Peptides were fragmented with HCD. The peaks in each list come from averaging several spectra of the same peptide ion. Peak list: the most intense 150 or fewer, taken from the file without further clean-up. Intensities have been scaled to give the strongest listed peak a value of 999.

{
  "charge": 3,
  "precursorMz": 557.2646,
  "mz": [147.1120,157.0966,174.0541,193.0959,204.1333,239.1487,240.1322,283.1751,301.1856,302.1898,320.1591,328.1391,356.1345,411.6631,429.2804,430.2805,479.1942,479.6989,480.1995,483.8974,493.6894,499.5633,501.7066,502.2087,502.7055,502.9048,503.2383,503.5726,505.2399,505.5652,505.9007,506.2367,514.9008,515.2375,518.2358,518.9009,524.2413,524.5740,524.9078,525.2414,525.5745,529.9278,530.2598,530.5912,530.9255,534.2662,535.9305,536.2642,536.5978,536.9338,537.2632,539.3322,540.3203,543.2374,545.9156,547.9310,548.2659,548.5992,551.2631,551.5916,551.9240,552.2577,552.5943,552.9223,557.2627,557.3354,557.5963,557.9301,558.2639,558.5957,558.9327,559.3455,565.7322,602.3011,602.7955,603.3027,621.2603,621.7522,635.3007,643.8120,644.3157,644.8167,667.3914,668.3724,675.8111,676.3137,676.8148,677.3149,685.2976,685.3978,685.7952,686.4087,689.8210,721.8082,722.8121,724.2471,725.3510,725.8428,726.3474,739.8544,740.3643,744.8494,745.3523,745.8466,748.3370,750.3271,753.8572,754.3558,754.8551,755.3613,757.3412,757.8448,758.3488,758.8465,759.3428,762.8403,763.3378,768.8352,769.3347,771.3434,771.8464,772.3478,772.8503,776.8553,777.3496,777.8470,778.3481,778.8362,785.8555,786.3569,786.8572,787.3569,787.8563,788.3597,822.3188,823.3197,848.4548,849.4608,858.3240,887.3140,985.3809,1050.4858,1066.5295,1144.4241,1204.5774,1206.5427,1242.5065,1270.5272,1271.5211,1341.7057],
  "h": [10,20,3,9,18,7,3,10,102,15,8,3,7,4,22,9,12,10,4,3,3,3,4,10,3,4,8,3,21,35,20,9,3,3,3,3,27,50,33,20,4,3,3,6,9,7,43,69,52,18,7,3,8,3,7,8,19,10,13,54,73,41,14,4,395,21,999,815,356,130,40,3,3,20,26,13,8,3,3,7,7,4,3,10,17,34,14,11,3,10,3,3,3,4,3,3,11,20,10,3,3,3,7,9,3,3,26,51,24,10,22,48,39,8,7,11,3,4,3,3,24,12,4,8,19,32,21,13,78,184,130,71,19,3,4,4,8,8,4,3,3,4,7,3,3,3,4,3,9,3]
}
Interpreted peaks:
y1 +K: 147.1120
y2 +G: 204.1333
y3 +P: 301.1856
y4 +K: 429.2804
y6 +QQ: 685.3978
y7 +Y: 848.4548
y9^2+ +H[Oxidation]W[Oxidation]: 602.3011
y10^2+ +M[Oxidation]: 675.8111
y11^2+ +Y: 757.3412
y11^3+: 505.2399
y12^2+ +G: 785.8555
y12^3+: 524.2413
b2 +VG: 157.0966
b3 +Y: 320.1591
b6 +M[Oxidation]H[Oxidation]W[Oxidation]: 822.3188
b6^2+: 411.6631
b7 +Y: 985.3809
b10^2+ +QQK: 685.2976
y3-H2O: 283.1751
y6-NH3: 668.3724
y10-CH4SO^2+: 643.8120
y11-CH4SO^2+: 725.3510
y12-CH4SO^2+: 753.8572
y12-NH3^2+: 777.3496
precursor-CH4SO^3+: 535.9305
precursor-H2O^3+: 551.2631
precursor-NH3^3+: 551.5916
precursor^3+: 557.2627
y3 isotope: 302.1898
y4 isotope: 430.2805
y12^3+ isotope: 524.5740
y12^3+ 2nd isotope: 524.9078
y12^3+ 3rd isotope: 525.2414
precursor-CH4SO^3+ isotope: 536.2642
precursor-CH4SO^3+ 2nd isotope: 536.5978
precursor-CH4SO^3+ 3rd isotope: 536.9338
precursor-NH3^3+ isotope: 551.9240
precursor-NH3^3+ 2nd isotope: 552.2577
precursor-NH3^3+ 3rd isotope: 552.5943
y9^2+ isotope: 602.7955
y9^2+ 2nd isotope: 603.3027
y10-CH4SO^2+ isotope: 644.3157
y10-CH4SO^2+ 2nd isotope: 644.8167
b10^2+ isotope: 685.7952
y6 isotope: 686.4087
y12-NH3^2+ isotope: 777.8470
y12-NH3^2+ 2nd isotope: 778.3481
y7 isotope: 849.4608
First choice: VGYM[Oxidation]H[Oxidation]W[Oxidation]YQQKPGK
Conf.: 99%
Modified residues: oxidation on M4, oxidation on H5 and oxidation on W6 | Share of listed intensity explained: 30% | Bonds covered: 10 of 12